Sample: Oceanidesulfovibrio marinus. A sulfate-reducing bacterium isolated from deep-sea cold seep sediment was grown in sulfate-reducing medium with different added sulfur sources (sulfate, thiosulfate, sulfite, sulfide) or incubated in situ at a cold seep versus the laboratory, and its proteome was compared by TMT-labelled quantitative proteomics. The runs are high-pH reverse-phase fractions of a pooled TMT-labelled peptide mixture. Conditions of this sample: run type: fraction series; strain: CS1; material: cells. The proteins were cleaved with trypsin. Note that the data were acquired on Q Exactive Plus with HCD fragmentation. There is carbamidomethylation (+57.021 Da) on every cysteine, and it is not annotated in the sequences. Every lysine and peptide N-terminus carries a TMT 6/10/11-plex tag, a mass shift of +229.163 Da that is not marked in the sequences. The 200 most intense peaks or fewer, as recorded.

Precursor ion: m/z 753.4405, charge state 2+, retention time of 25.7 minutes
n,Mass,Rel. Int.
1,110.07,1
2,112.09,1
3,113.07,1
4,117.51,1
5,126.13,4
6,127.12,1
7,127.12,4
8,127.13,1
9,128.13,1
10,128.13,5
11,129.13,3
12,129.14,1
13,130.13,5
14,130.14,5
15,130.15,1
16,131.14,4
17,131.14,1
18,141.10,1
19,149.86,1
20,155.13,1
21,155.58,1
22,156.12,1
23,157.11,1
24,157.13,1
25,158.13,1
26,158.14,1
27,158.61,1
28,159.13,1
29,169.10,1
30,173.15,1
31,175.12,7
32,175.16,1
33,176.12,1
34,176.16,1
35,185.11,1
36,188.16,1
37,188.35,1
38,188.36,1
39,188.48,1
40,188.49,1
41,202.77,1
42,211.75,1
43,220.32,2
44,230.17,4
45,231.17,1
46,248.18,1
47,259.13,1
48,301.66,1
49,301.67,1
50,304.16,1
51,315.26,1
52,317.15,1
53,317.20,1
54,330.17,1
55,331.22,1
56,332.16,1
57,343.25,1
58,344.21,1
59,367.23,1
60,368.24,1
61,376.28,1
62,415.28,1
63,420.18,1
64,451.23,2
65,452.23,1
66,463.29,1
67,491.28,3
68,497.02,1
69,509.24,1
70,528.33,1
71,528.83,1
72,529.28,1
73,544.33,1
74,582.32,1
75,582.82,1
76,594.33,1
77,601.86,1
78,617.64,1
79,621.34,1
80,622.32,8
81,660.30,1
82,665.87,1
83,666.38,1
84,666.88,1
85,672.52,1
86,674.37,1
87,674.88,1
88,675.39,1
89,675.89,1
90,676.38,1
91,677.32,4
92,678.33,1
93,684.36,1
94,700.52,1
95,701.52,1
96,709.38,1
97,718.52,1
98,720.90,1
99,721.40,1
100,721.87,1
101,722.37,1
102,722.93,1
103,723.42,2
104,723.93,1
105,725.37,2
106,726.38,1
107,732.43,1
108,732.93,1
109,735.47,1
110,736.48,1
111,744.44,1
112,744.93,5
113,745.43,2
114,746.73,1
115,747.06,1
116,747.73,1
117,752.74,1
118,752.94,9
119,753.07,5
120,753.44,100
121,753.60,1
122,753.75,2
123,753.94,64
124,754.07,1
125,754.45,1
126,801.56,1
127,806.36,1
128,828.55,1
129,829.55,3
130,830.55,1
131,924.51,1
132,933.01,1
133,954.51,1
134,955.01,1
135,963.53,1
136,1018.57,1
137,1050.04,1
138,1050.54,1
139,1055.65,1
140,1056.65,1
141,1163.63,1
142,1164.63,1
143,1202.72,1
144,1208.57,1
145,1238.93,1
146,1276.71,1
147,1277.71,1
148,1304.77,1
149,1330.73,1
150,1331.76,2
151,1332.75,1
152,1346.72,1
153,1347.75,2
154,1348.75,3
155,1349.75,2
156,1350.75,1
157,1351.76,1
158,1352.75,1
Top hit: LKEPEFER 99%
Formula: C63[13C]8H114N14[15N]2O19; Error: +0.6 ppm; Bond coverage: 6 of 7; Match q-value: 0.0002; Precursor neutral mass: 1504.866 Da; Order taken from the database: P4-E5
Fragment ions:
| m/z | ion |
|---|---|
| 175.12 | y1 |
| 304.16 | y2 |
| 451.23 | y3 |
| 677.32 | y5 |
| 806.36 | y6 |
| 1163.63 | y7 |
| 582.32 | y7^2+ |
| 343.25 | b1 |
| 700.52 | b2 |
| 829.55 | b3 |
| 1055.65 | b5 |
| 528.33 | b5^2+ |
| 1202.72 | b6 |
| 601.86 | b6^2+ |
| 1331.76 | b7 |
| 666.38 | b7^2+ |
| 157.11 | y1-18 |
| 660.30 | y5-17 |
| 315.26 | a1 |
| 672.52 | a2 |
| 801.56 | a3 |
| 744.44 | p-18^2+ |
| 744.93 | p-17^2+ |
| 753.44 | p^2+ |
| 112.09 | imm. R-17 |
| 230.17 | intact tag |
| 126.13 | tag reporter |
| 127.12 | tag reporter |
| 127.12 | tag reporter |
| 127.13 | tag reporter |
| 128.13 | tag reporter |
| 128.13 | tag reporter |
| 129.13 | tag reporter |
| 129.14 | tag reporter |
| 130.13 | tag reporter |
| 130.14 | tag reporter |
| 130.15 | tag reporter |
| 131.14 | tag reporter |
| 131.14 | tag reporter |
| 176.12 | y1 13C |
| 231.17 | intact tag 13C |
| 452.23 | y3 13C |
| 528.83 | b5^2+ 13C |
| 582.82 | y7^2+ 13C |
| 666.88 | b7^2+ 13C |
| 678.33 | y5 13C |
| 701.52 | b2 13C |
| 745.43 | p-17^2+ 13C |
| 753.94 | p^2+ 13C |
| 754.45 | p^2+ 13C2 |
| 830.55 | b3 13C |
| 1056.65 | b5 13C |
| 1164.63 | y7 13C |
| 1332.75 | b7 13C |